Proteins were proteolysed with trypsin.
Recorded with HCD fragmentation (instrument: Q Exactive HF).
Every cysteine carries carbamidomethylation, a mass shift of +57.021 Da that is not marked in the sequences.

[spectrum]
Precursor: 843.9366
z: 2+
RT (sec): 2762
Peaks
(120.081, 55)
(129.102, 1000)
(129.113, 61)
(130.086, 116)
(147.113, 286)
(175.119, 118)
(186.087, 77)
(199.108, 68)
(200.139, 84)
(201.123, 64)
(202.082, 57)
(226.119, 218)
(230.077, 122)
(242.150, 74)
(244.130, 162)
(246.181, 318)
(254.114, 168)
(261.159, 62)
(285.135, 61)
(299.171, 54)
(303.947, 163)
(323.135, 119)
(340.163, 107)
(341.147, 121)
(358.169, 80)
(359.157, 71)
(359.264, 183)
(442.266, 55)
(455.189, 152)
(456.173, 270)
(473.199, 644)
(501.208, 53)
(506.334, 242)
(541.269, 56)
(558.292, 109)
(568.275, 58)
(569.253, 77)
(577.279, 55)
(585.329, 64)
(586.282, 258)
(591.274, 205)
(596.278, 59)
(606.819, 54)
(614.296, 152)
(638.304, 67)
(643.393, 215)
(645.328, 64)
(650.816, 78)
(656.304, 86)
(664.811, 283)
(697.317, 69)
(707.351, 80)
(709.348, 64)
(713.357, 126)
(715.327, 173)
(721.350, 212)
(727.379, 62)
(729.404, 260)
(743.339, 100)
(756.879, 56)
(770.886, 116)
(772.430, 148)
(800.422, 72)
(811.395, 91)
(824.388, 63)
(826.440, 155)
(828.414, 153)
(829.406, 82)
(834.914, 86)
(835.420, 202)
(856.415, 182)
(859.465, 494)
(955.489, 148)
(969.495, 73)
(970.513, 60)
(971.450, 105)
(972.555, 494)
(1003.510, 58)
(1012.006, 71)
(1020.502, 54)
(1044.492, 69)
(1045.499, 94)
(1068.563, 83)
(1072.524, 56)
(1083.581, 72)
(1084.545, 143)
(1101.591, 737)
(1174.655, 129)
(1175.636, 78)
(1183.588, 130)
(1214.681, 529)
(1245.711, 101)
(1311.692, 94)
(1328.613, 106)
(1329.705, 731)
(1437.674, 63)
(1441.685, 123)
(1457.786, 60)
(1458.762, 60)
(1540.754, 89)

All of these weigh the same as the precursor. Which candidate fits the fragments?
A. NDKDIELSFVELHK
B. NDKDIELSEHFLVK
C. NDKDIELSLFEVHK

B
Match counts for b and y ions: 17 for A, 27 for B and 17 for C.

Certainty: 0.99
Peak assignments: 129.102 -> y1-H2O+ | 1101.591 -> y9+ | 1329.705 -> y11+ | 473.199 -> b4+ | 1214.681 -> y10+ | 859.465 -> y7+ | 972.555 -> y8+ | 246.181 -> y2+ | 147.113 -> y1+ | 664.811 -> b11++ | 456.173 -> b4-NH3+ | 729.404 -> y12++ | 586.282 -> b5+ | 506.334 -> y4+ | 643.393 -> y5+ | 721.350 -> b12++ | 591.274 -> b10++ | 835.420 -> precursor-NH3++ | 359.264 -> y3+ | 715.327 -> b6+ | 244.130 -> int DK | 828.414 -> b7+ | 455.189 -> b4-H2O+ | 772.430 -> y6+ | 1441.685 -> b12+ | 230.077 -> b2+ | 341.147 -> b3-NH3+ | 770.886 -> b13++ | 130.086 -> y1-NH3+ | 558.292 -> a5+ | 340.163 -> b3-H2O+ | 1328.613 -> b11+ | 1311.692 -> y11-H2O+ | 1540.754 -> b13+ | 656.304 -> b11-NH3++ | 358.169 -> b3+ | 569.253 -> b5-NH3+ | 1083.581 -> y9-H2O+ | 359.157 -> int DKD | 1044.492 -> b9+ | 697.317 -> b6-H2O+ | 201.123 -> int LS | 261.159 -> int FL | 285.135 -> int HF | 1457.786 -> y12+ | 568.275 -> b5-H2O+ | 202.082 -> a2+ | 120.081 -> imm F | 501.208 -> int SEHF